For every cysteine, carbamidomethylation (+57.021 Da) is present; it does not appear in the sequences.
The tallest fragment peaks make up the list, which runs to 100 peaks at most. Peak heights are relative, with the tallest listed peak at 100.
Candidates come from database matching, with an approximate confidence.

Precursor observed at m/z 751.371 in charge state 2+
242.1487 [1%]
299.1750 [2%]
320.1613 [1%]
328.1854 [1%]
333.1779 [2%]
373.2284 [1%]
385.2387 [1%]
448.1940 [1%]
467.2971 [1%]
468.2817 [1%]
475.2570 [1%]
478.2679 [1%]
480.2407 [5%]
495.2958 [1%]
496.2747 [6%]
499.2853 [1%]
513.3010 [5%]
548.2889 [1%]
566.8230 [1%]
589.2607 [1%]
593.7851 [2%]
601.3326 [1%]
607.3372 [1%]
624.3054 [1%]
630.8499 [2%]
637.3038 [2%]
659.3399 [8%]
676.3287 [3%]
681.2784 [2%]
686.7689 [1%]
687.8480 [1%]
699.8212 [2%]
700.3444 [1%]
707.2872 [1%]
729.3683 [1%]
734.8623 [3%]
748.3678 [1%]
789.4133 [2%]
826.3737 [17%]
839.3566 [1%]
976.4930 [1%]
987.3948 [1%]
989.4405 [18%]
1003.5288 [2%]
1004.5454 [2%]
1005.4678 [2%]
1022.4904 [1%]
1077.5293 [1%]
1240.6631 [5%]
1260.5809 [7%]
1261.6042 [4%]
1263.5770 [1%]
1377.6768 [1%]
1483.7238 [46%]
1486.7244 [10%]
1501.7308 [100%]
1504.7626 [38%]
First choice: QLGK[hydroxyisobutyryl]YSCVFGEK [0.90]
Backbone bonds with an ion: 6 of 11
Source protein: Embigin (Emb, P21995)
Location: 139-150
Organism: Mus musculus
Observed mass: 1500.727 Da
Fragment matches: b2 (242.1487), b3 (299.1750), y3 (333.1779), y4 (480.2407), b4-H2O (495.2958), b4-NH3 (496.2747), b4 (513.3010), y9-NH3++ (593.7851), b5-NH3 (659.3399), y7 (826.3737), y8 (989.4405), b8-NH3 (1005.4678), b8 (1022.4904), y10 (1260.5809), parent (1501.7308)

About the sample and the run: Taxon: Mus musculus. Recorded for this sample: material: kidney. Digestion enzyme: trypsin. Acquisition instrument: timsTOF Pro. The software merged each recognised isotope cluster into one peak at charge 1.